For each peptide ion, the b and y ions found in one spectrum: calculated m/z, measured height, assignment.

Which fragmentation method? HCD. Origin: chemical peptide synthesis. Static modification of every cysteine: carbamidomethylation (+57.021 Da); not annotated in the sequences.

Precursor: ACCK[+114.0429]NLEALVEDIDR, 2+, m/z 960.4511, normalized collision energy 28
```text
(1688.827,90) (y13)
(1528.797,150) (y12)
(1286.659,689) (y11)
(1273.603,190) (b10)
(1174.534,250) (b9)
(1172.616,470) (y10)
(1061.450,190) (b8)
(1059.532,999) (y9)
(990.413,280) (b7)
(930.489,949) (y8)
(924.933,120) (y14^2)
(861.371,340) (b6)
(859.452,629) (y7)
(844.917,470) (y13^2)
(748.286,160) (b5)
(746.368,849) (y6)
(647.299,739) (y5)
(634.244,240) (b4)
(518.257,330) (y4)
(403.230,290) (y3)
(392.106,120) (b3)
(290.146,160) (y2)
(232.075,200) (b2)
(175.119,749) (y1)
```

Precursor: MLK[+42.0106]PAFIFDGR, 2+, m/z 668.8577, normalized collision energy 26
```text
(1092.584,80) (y9)
(922.478,999) (y8)
(825.425,30) (y7)
(754.388,40) (y6)
(730.396,10) (b6)
(607.320,30) (y5)
(603.338,10) (y10^2)
(583.327,10) (b5)
(546.795,320) (y9^2)
(494.236,30) (y4)
(461.743,50) (y8^2)
(415.237,480) (b3)
(347.167,20) (y3)
(245.132,40) (b2)
(232.140,80) (y2)
```

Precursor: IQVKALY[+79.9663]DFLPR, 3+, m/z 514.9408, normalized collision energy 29
```text
(1202.597,80) (y9)
(1158.559,70) (b9)
(1074.502,829) (y8)
(1011.491,150) (b8)
(1003.465,340) (y7)
(896.464,20) (b7)
(890.381,420) (y6)
(715.366,250) (y11^2)
(653.434,100) (b6)
(651.336,999) (y10^2)
(647.351,330) (y5)
(601.802,599) (y9^2)
(540.350,80) (b5)
(537.755,60) (y8^2)
(532.324,430) (y4)
(506.249,110) (b8^2)
(502.236,60) (y7^2)
(469.313,20) (b4)
(448.736,40) (b7^2)
(385.256,370) (y3)
(341.218,110) (b3)
(272.172,789) (y2)
(266.666,20) (y4^2)
(242.150,420) (b2)
(175.119,90) (y1)
```

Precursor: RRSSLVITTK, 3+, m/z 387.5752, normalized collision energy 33
```text
(812.510,50) (b7)
(699.426,270) (b6)
(600.358,80) (b5)
(462.292,60) (y4)
(457.283,340) (b8^2)
(424.758,60) (y8^2)
(406.759,509) (b7^2)
(381.242,100) (y7^2)
(350.217,999) (b6^2)
(349.208,80) (y3)
(300.682,220) (b5^2)
(248.160,190) (y2)
(244.140,70) (b4^2)
(175.108,20) (y3^2)
(147.113,639) (y1)
```

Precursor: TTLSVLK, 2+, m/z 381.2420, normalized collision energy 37
```text
(660.429,90) (y6)
(559.381,280) (y5)
(446.297,490) (y4)
(359.265,180) (y3)
(260.197,999) (y2)
(203.103,270) (b2)
(147.113,869) (y1)
```

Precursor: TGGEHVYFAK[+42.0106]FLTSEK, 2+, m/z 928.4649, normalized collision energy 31
```text
(1392.695,150) (b12)
(1374.730,360) (y11)
(1279.611,330) (b11)
(1275.662,999) (y10)
(1132.542,430) (b10)
(1112.599,350) (y9)
(965.530,230) (y8)
(962.437,240) (b9)
(894.493,170) (y7)
(891.400,330) (b8)
(849.430,50) (y14^2)
(756.398,230) (y12^2)
(747.375,70) (b13^2)
(744.331,290) (b7)
(724.388,330) (y6)
(640.309,70) (b11^2)
(581.268,789) (b6)
(577.319,260) (y5)
(566.775,220) (b10^2)
(482.199,779) (b5)
(464.235,400) (y4)
(363.187,300) (y3)
(345.140,50) (b4)
(276.155,120) (y2)
(216.098,40) (b3)
(147.113,250) (y1)
```